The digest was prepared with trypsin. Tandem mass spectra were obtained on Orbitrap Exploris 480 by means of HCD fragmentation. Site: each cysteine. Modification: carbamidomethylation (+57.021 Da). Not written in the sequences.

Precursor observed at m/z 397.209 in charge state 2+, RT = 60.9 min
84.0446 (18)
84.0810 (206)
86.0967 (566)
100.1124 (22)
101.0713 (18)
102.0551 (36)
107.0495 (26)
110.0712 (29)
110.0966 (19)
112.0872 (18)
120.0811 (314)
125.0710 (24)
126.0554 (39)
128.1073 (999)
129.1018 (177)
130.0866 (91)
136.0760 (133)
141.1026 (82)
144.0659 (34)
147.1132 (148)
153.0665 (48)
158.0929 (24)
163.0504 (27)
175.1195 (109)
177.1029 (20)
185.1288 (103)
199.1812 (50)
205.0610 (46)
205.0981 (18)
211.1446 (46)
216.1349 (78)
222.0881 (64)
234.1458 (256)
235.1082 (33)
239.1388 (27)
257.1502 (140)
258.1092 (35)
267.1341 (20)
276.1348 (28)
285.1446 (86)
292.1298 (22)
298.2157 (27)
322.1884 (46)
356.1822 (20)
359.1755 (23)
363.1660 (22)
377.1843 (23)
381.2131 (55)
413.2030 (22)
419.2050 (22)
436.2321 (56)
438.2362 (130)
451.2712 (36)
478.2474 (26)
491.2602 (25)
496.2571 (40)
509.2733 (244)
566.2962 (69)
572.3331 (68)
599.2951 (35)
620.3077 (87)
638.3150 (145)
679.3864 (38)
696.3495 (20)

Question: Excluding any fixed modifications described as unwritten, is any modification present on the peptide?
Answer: Yep: acetylation on the N-terminus.

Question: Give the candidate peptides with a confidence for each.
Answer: (ac)-LEAGFSK (prob. 0.85) / another sequence or form (prob. 0.15)

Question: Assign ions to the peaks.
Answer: 84.0446 (imm E-18); 84.0810 (imm K-17); 86.0967 (imm L/I); 102.0551 (imm E); 120.0811 (imm F); 128.1073 (a1); 129.1018 (y1-18); 130.0866 (y1-17); 147.1132 (y1); 177.1029 (int(GF-28)); 205.0981 (int(GF)); 216.1349 (y2-18); 234.1458 (y2); 235.1082 (int(FS)); 257.1502 (a2); 258.1092 (int(EAG)); 267.1341 (b2-18); 276.1348 (int(AGF)); 285.1446 (b2); 292.1298 (int(GFS)); 356.1822 (b3); 363.1660 (int(AGFS)); 381.2131 (y3); 413.2030 (b4); 438.2362 (y4); 491.2602 (y5-18); 509.2733 (y5); 620.3077 (y6-18); 638.3150 (y6)

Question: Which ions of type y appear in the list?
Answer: y1, y2, y3, y4, y5 and y6.

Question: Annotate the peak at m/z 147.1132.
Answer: m/z 147.1132 = y1; the last residue (K), charge 1+.